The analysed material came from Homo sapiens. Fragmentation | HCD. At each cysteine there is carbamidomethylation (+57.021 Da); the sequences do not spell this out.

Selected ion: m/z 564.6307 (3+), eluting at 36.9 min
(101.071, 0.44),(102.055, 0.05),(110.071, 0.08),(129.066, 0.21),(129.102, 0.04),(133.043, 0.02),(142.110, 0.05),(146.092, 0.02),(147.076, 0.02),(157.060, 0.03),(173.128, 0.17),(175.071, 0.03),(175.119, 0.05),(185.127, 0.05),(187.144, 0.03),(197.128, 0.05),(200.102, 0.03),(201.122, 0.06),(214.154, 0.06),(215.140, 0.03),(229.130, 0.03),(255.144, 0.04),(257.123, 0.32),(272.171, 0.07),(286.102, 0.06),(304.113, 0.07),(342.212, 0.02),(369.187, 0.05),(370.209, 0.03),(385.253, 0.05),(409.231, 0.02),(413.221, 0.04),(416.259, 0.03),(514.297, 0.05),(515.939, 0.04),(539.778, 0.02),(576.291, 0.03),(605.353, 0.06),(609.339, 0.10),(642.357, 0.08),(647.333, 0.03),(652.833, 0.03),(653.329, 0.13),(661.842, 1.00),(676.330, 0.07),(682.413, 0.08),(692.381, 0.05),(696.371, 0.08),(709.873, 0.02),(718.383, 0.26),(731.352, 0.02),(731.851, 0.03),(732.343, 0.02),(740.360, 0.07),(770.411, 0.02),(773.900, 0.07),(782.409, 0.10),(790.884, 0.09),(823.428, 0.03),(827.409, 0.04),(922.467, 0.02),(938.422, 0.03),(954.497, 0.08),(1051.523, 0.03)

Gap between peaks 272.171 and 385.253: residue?
The gap equals 113.082 and corresponds to leucine or isoleucine (L/I), which has a residue mass of 113.084.

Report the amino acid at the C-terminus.
The residue is arginine (R).

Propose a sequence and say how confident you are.
GAQIPRDPSQQELPR, 0.99

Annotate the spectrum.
[(101.07, "a2+"), (102.06, "immonium E"), (129.07, "b2+"), (175.12, "y1+"), (200.10, "int. AQ"), (229.13, "a3+"), (255.14, "y2-NH3+"), (257.12, "b3+"), (272.17, "y2+"), (342.21, "a4+"), (369.19, "int. PRD"), (370.21, "b4+"), (385.25, "y3+"), (514.30, "y4+"), (605.35, "b6-H2O+"), (642.36, "y5+"), (652.83, "y11-H2O++"), (653.33, "y11-NH3++"), (661.84, "y11++"), (709.87, "y12-NH3++"), (718.38, "y12++"), (770.41, "y6+"), (773.90, "y13-NH3++"), (782.41, "y13++"), (922.47, "b9+"), (954.50, "y8+"), (1051.52, "y9-H2O+")]

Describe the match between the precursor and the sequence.
Computed m/z 564.6323, giving -2.8 ppm error.

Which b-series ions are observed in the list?
b2, b3, b4 and b9.

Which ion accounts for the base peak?
The ion at m/z 661.842 is y11++, corresponding to the last 11 residues (PRDPSQQELPR), charge 2+.

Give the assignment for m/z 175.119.
m/z 175.119 represents y1+, namely the last residue (R), charge 1+.